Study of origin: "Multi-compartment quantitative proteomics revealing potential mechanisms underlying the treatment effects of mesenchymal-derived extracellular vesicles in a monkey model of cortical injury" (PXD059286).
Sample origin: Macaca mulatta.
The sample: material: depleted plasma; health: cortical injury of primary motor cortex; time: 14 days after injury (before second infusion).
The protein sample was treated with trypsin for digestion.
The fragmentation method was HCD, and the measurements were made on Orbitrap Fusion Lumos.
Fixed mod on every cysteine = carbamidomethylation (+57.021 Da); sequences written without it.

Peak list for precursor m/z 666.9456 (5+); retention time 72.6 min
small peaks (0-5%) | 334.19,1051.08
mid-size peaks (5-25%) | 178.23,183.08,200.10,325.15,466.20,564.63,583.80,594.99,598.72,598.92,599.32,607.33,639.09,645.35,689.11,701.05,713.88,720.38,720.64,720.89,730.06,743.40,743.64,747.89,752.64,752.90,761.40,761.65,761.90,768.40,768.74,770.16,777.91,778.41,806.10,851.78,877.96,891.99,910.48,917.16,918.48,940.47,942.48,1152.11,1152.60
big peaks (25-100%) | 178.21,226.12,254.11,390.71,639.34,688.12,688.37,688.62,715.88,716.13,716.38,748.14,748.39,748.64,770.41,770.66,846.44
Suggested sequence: N(-17.03)GVAQEPVHLDSPAIKHQFLLTGDTQGRYR
ID confidence: speculative, 35%
Could also be: something unlisted [fair, 65%]
Measured neutral mass: 3329.692 Da
Peak labels: 226.12 [a_3] | 254.11 [b_3] | 325.15 [b_4] | 334.19 [int PVH] | 390.71 [y_6(2+)] | 564.63 [y_14(3+)] | 583.80 [y_10(2+)] | 607.33 [y_15(3+)] | 701.05 [y_18(3+)] | 713.88 [y_12(2+)] | 730.06 [y_19(3+)] | 768.40 [y_20(3+)] | 768.74 [y_20(3+) iso1] | 777.91 [y_13(2+)] | 778.41 [y_13(2+) iso1] | 806.10 [y_21(3+)] | 846.44 [y_14(2+)] | 851.78 [y_22(3+)] | 910.48 [y_15(2+)] | 917.16 [y_24(3+)] | 1051.08 [y_18(2+)] | 1152.11 [y_20(2+)]